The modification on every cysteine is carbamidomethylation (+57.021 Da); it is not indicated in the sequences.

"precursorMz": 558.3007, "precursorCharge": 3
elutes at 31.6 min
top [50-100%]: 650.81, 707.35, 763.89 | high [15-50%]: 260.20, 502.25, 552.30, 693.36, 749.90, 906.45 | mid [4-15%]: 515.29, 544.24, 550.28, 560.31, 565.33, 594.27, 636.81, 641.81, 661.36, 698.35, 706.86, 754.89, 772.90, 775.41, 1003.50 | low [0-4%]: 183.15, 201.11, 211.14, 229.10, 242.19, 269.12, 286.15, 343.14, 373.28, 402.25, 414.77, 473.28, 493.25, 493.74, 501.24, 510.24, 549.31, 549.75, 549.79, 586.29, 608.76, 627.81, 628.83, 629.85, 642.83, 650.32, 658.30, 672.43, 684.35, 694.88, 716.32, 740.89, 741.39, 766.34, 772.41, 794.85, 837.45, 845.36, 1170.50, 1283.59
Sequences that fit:
* EREETAERDALILK (prob. 0.99)
Mods: none
Elemental formula: C70H121N21O26
Matched intensity: 61%
Bonds covered: 11 of 13
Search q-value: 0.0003
Source protein: Cilia- and flagella-associated protein 53 (CFAP53, A8IRJ7)
Location: 328-341
Species: Chlamydomonas reinhardtii
Measured neutral mass: 1671.880 Da
Peak annotations:
- y2-H2O, 242.19
- y2, 260.20
- b2-NH3, 269.12
- b2, 286.15
- y3, 373.28
- y7++, 414.77
- b8++, 501.24
- y13+++, 515.29
- b4, 544.24
- b9-H2O++, 549.75
- p-H2O+++, 552.30
- y10++, 565.33
- b10++, 594.27
- y11++, 629.85
- b11-H2O++, 641.81
- b11++, 650.81
- y6, 672.43
- b12-H2O++, 698.35
- b12++, 707.35
- b6, 716.32
- b13-H2O++, 754.89
- b13++, 763.89
- b7, 845.36
- b10-NH3, 1170.50
- b11-NH3, 1283.59

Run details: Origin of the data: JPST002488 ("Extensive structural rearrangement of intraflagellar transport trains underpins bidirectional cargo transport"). The biological material was derived from Chlamydomonas reinhardtii. Recorded for this sample: strain: CC-4422 (dhc1b-3, mt+); genotype: dhc1b-3 temperature-sensitive dynein-2 heavy chain mutant; material: cilia; treatment: 34 °C for 10 hours, in situ DSSO cross-linking; medium: Tris-acetate-phosphate (TAP); extract: DSSO cross-linked peptides, size exclusion chromatography fraction; fraction: SEC B12. Digest: trypsin. Instrument: Orbitrap Eclipse.